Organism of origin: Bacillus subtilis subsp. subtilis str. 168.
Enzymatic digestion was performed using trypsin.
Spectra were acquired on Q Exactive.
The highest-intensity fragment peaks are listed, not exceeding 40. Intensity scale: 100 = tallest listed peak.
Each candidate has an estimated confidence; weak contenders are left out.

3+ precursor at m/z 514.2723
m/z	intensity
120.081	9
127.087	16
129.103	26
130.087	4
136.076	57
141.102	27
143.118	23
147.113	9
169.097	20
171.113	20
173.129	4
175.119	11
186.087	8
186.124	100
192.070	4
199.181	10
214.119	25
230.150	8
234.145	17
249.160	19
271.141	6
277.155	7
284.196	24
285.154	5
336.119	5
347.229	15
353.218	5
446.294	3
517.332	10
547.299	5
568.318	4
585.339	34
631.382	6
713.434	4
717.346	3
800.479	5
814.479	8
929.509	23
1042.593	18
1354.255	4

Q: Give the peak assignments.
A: 129.103 y1-H2O; 130.087 y1-NH3; 136.076 Y immonium; 147.113 y1; 234.145 y2; 249.160 a2; 277.155 b2; 284.196 int AVL; 285.154 int NAV; 336.119 int YDG; 347.229 y3; 446.294 y4; 517.332 y5; 631.382 y6

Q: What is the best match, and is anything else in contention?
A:
1. LYYDGANLNAVLSK (99%)

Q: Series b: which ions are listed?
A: b2.

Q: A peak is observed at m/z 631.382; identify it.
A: What appears at m/z 631.382 is y6, namely the last 6 residues (NAVLSK), charge 1+.

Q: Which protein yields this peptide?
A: Probable glycine dehydrogenase (decarboxylating) subunit 2 (gcvPB, P54377), residues 243 to 256.

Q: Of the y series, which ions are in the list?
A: y1, y2, y3, y4, y5 and y6.